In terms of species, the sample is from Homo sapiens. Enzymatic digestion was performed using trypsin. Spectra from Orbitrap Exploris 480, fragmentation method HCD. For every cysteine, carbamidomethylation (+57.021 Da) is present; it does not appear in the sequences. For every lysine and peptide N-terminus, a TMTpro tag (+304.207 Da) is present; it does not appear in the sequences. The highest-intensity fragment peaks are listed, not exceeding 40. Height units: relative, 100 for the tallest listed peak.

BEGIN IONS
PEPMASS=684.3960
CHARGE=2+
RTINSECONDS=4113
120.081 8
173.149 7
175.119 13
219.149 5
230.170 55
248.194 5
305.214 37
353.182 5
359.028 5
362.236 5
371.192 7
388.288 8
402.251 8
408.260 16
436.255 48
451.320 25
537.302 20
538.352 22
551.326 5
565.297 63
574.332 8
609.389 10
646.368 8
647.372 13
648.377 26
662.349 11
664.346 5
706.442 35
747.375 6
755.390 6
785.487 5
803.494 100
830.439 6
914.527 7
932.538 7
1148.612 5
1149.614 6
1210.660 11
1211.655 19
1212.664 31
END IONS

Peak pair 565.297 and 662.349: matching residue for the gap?
Here the gap is 97.052, a match for proline (P) with its residue mass of 97.053.

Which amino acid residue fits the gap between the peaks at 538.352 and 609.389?
Difference 71.037, in line with alanine (A) (residue mass 71.037).

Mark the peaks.
305.214 cleaved tag
353.182 internal PPAS
402.251 y5(2+)
408.260 a1
436.255 b1
451.320 y1
537.302 a2
538.352 y2
565.297 b2
609.389 y3
662.349 b3
706.442 y4
785.487 y5-H2O
803.494 y5
830.439 b5
914.527 y6-H2O
932.538 y6

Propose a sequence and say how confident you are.
MEPPASK (99%)

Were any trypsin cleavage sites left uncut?
No, none.

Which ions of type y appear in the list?
y1, y2, y3, y4, y5 and y6.

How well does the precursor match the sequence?
That is an error of -0.1 ppm, since the calculated m/z is 684.3961.

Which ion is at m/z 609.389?
m/z 609.389 = y3; the last 3 residues (ASK), charge 1+.